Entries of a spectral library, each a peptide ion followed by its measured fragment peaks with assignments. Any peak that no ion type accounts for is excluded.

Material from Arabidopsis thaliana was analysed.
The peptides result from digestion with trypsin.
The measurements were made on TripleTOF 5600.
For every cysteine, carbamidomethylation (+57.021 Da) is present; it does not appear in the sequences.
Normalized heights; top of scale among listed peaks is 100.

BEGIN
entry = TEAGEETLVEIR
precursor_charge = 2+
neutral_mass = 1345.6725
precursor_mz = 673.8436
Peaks
158.095:2 y1-NH3,
175.118:5 y1,
203.103:12 a2,
213.088:3 b2-H2O,
231.098:28 b2,
288.204:11 y2,
302.133:12 b3,
316.114:2 int(GEE),
341.147:4 b4-H2O,
342.128:3 int(EET-H2O),
360.142:3 int(EET),
399.241:3 y3-H2O,
417.245:15 y3,
470.193:6 b5-H2O,
516.313:14 y4,
558.807:6 y10^2,
629.399:13 y5,
664.845:7 p-H2O^2,
700.267:3 b7-H2O,
730.449:32 y6,
841.486:3 y7-H2O,
859.484:33 y7,
930.440:6 b9,
970.512:2 y8-H2O,
988.518:9 y8,
1045.552:59 y9,
1116.595:100 y10
END
Probability: 99%